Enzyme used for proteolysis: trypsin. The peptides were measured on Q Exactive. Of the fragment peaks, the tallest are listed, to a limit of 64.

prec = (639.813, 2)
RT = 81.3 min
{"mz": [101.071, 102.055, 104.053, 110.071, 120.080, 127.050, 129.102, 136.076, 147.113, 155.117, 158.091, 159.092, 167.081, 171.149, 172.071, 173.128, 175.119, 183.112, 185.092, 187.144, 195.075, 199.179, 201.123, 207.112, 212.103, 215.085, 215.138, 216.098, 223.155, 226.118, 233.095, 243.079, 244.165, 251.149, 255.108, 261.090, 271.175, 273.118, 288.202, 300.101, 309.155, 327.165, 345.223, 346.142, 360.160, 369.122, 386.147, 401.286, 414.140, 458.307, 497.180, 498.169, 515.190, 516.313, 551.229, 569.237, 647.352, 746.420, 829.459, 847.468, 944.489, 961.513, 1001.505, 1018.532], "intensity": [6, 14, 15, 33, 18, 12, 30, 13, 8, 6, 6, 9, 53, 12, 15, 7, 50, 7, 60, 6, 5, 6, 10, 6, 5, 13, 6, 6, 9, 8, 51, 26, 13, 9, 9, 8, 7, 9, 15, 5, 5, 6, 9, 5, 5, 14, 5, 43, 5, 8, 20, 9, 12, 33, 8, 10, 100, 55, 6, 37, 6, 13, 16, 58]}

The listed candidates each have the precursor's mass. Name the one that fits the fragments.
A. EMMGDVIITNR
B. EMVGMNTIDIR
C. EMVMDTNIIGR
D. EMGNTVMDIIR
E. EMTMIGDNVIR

EMGNTVMDIIR, labeled D. Ion matches (b and y): 3 for A, 6 for B, 6 for C, 10 for D and 4 for E.

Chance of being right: 0.99
Fragment matches:
| m/z | ion |
|---|---|
| 175.119 | y1 +R |
| 288.202 | y2 +I |
| 401.286 | y3 +I |
| 516.313 | y4 +D |
| 647.352 | y5 +M |
| 746.420 | y6 +V |
| 847.468 | y7 +T |
| 961.513 | y8 +N |
| 1018.532 | y9 +G |
| 261.090 | b2 +EM |
| 158.091 | y1-NH3 |
| 271.175 | y2-NH3 |
| 829.459 | y7-H2O |
| 944.489 | y8-NH3 |
| 1001.505 | y9-NH3 |
| 243.079 | b2-H2O |
| 300.101 | b3-H2O |
| 414.140 | b4-H2O |
| 515.190 | b5-H2O |
| 102.055 | a1 |
| 233.095 | a2 |
| 172.071 | internal-GN |
| 173.128 | internal-TV-CO |
| 183.112 | internal-TV-H2O |
| 201.123 | internal-TV |
| 216.098 | internal-NT |
| 255.108 | internal-GNT-H2O |
| 273.118 | internal-GNT |
| 346.142 | internal-VMD |
| 360.160 | internal-MDI |
| 104.053 | Imm-M |